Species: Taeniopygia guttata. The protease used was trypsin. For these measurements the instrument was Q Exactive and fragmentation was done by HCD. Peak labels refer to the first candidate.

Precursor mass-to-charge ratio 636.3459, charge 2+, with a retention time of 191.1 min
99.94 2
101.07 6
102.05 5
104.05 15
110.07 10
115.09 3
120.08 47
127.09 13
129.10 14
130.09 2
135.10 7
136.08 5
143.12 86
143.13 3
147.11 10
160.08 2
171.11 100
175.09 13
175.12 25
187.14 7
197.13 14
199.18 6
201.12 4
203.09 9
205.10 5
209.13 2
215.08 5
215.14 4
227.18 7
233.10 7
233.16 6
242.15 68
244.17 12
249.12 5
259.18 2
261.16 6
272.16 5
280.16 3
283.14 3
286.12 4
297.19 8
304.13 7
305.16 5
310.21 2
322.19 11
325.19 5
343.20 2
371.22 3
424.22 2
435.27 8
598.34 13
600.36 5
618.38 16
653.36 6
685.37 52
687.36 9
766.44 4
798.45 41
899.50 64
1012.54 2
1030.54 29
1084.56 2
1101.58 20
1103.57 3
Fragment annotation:
y1: 175.12
y2: 322.19
y3: 435.27
y4: 598.34
y5: 685.37
y6: 798.45
y7: 899.50
y8: 1030.54
y9: 1101.58
b2: 171.11
b3: 242.15
y2-NH3: 305.16
y8-H2O: 1012.54
a2: 143.12
int(AM-CO): 175.09
int(TL-CO): 187.14
int(TL-H2O): 197.13
int(LS): 201.12
int(AM): 203.09
int(MT-CO): 205.10
int(MT-H2O): 215.08
int(TL): 215.14
int(MT): 233.10
int(LF-CO): 233.16
int(LF): 261.16
int(AMT-H2O): 286.12
int(AMT): 304.13
imm(M): 104.05
imm(F): 120.08
imm(Y): 136.08
Likeliest peptide: GLAMTLSYLFR 0.99
Mods: none
Calculated mass: 1270.6744 Da
Precursor mass error: +2.3 ppm
Explained intensity: 78%
Bond coverage: 9 of 10
Protein's organism: Taeniopygia guttata
Neutral mass: 1270.677 Da